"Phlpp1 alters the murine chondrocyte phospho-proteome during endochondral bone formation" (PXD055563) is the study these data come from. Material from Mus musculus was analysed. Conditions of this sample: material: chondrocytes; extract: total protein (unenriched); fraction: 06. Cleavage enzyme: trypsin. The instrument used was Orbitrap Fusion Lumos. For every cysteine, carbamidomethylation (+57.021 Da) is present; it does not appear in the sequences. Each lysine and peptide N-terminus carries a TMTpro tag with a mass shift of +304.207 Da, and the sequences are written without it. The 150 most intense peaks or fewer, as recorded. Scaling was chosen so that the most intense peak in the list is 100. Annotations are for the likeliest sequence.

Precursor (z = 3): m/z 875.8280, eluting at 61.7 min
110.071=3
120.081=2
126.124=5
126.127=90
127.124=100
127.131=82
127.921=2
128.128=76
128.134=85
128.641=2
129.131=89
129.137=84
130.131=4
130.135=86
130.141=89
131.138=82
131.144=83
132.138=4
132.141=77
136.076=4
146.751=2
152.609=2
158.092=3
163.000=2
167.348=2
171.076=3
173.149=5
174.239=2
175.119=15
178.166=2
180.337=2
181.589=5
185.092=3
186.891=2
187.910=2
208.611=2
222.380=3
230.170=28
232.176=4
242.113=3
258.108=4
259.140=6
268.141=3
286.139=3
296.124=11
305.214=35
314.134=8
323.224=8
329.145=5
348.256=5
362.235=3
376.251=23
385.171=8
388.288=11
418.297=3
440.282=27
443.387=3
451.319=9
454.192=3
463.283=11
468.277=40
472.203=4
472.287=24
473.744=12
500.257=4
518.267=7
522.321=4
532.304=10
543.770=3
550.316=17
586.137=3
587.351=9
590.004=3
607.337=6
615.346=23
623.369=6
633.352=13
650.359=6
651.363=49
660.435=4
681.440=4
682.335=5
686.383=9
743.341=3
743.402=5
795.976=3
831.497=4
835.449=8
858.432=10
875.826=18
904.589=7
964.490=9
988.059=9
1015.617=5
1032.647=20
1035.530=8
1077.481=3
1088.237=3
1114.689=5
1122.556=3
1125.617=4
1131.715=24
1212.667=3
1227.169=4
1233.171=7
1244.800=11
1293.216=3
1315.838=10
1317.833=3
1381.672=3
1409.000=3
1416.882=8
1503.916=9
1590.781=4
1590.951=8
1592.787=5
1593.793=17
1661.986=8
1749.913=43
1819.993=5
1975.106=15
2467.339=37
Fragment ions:
y(1)+ +R 175.119
y(4)+ +PVT 472.287
y(5)+ +K 904.589
y(6)+ +Q 1032.647
y(7)+ +V 1131.715
y(8)+ +L 1244.800
y(9)+ +A 1315.838
y(10)+ +T 1416.882
y(11)+ +S 1503.916
y(12)+ +S 1590.951
y(12)++ 795.976
y(13)+ +A 1661.986
y(13)++ 831.497
y(16)+ +PSE 1975.106
y(16)++ 988.059
y(19)++ +SST 1125.617
b(1)+ +A 376.251
b(2)+ +S 463.283
b(3)+ +S 550.316
b(4)+ +T 651.363
b(6)+ +PS 835.449
b(7)+ +E 964.490
b(8)+ +A 1035.530
b(9)+ +S 1122.556
b(12)+ +STA 1381.672
y(1)-NH3+ 158.092
y(2)-NH3+ 259.140
y(6)-NH3+ 1015.617
y(7)-NH3+ 1114.689
b(3)-H2O+ 532.304
b(4)-H2O+ 633.352
a(1)+ 348.256
a(3)+ 522.321
a(4)+ 623.369
prec+++ 875.826
internal PS 185.092
internal STP 286.139
internal PSE-H2O 296.124
internal PSE 314.134
internal PSEA 385.171
internal PSEAS 472.203
internal VQK 660.435
whole tag 305.214
reporter 126.124
reporter 126.127
reporter 127.124
reporter 127.131
reporter 128.128
reporter 128.134
reporter 129.131
reporter 129.137
reporter 130.131
reporter 130.135
reporter 130.141
reporter 131.138
reporter 131.144
reporter 132.138
reporter 132.141
Top hit: ASSTPSEASSTALVQKPVTR
How sure: near certain
Chemical formula: C100[13C]14H195N27[15N]4O38; Calculated monoisotopic mass: 2624.4630 Da; Mass error: -0.3 ppm; Explained intensity: 77%; Bond coverage: 16 of 19; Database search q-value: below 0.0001; Measured neutral mass: 2624.462 Da